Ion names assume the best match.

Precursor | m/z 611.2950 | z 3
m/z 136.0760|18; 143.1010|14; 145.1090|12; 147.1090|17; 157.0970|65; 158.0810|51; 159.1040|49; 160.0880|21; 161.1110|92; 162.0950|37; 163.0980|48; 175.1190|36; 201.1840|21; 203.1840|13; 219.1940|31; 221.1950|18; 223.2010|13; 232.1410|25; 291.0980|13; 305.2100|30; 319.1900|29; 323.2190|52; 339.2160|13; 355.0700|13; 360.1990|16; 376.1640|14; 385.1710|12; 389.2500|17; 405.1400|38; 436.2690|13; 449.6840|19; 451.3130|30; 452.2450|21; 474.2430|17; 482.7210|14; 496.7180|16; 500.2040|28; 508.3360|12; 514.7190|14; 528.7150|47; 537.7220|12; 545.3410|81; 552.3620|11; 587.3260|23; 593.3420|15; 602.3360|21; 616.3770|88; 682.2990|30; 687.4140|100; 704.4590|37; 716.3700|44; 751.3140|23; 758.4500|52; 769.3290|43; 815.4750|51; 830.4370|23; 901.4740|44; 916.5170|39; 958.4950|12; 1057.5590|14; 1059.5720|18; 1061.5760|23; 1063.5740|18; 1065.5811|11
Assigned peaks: y1 +R 175.12, y3 +LT 389.25, y5 +GV 545.34, y6 +A 616.38, y7 +A 687.41, y8 +A 758.45, y9 +G 815.48, y10 +T 916.52, b1 +[iTRAQ8plex]-M[Oxidation] 452.25, b3 +DD 682.30, b4 +S 769.33, b4-H2O 751.31, cleaved tag 305.21
Ranking: {"[iTRAQ8plex]-M[Oxidation]DDSM[Oxidation]TGAAAGVLTR": 0.99}
Mods: an iTRAQ 8-plex tag on the N-terminus, oxidation on M1 and oxidation on M5; Molecular formula: C66[13C]7H126N21[15N]O28S2; Monoisotopic mass: 1830.8759 Da; Precursor error: -6.9 ppm; Explained intensity: 32%; Bonds covered: 11 of 14; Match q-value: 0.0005; Protein match: FHA domain-containing protein (PTTT1_LOCUS54541, A0A8J9SI59); Residues: 121-135; Organism: Phaeodactylum tricornutum; Measured neutral mass: 1830.863 Da; Order not fixed by the main ion series: G11-V12, L13-T14

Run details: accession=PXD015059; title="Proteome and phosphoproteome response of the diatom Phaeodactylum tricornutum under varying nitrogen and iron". The biological source of the sample is Phaeodactylum tricornutum. Experimental condition: material: cells. Proteolysis was carried out with trypsin. Instrument = LTQ Orbitrap Velos.